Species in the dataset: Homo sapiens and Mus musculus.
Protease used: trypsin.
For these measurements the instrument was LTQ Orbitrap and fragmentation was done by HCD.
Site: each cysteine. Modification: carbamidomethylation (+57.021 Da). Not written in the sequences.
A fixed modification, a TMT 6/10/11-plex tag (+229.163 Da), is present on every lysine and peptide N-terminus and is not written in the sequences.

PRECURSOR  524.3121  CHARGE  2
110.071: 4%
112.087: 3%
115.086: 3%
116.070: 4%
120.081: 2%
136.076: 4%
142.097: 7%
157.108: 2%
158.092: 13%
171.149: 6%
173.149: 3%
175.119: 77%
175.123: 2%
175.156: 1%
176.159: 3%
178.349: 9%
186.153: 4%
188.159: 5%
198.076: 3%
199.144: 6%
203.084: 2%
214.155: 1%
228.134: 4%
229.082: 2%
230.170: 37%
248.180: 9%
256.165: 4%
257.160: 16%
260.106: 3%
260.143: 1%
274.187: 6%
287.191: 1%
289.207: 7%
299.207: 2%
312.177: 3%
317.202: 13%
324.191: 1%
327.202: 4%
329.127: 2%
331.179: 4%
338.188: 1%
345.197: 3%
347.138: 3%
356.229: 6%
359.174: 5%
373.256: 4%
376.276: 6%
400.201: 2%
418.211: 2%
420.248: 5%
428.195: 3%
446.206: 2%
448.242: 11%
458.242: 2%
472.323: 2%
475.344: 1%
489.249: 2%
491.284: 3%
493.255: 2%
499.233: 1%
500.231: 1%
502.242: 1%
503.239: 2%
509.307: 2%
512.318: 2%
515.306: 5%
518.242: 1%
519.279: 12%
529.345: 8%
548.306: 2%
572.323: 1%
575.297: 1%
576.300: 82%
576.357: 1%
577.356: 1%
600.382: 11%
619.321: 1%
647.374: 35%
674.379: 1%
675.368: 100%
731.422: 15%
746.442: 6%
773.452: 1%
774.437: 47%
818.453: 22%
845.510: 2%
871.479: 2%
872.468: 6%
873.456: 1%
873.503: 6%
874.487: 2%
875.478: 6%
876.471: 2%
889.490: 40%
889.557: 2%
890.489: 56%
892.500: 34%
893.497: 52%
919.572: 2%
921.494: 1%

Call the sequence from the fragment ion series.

At charge 2+, a precursor m/z of 524.3121 gives a neutral mass of 1046.610 Da.

Beginning at water plus a proton (19.018), read the y ions from the C-terminus:
y1 175.119: +156.101 = R
y2 274.187: +99.068 = V
y3 373.256: +99.069 = V
y4 472.323: +99.067 = V
y5 529.345: +57.022 = G
y6 600.382: +71.037 = A
y7 731.422: +131.040 = M
Step from the last y ion to MH+: 316.19 = S with the terminal +229.16

b series read N-terminus first; origin at a proton (1.007):
b1 317.202: +316.195 = S with the terminal +229.16
b2 448.242: +131.040 = M
b3 519.279: +71.037 = A
b4 576.300: +57.021 = G
b5 675.368: +99.068 = V
b6 774.437: +99.069 = V
b7 873.503: +99.066 = V
Final b -> MH+ less water: 156.10 = R

It matches SMAGVVVR, which is 1046.611 Da by calculation.

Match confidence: high
Marked peaks:
ion	m/z
Imm-R-NH3	112.087
y(1)-H2O+	157.108
y(1)-NH3+	158.092
int. VV-CO	171.149
y(1)+	175.119
int. VV	199.144
int. MA	203.084
int. AGV	228.134
cleaved tag	230.170
int. GVV	256.165
y(2)-NH3+	257.160
int. MAG	260.106
y(2)+	274.187
a(1)+	289.207
b(1)+	317.202
int. AGVV	327.202
y(3)-NH3+	356.229
int. MAGV	359.174
y(3)+	373.256
a(2)+	420.248
b(2)+	448.242
y(4)+	472.323
a(3)+	491.284
y(5)-NH3+	512.318
prec-H2O++	515.306
b(3)+	519.279
y(5)+	529.345
a(4)+	548.306
b(4)+	576.300
y(6)+	600.382
a(5)+	647.374
b(5)+	675.368
y(7)+	731.422
a(6)+	746.442
b(6)+	774.437
a(7)+	845.510
b(7)+	873.503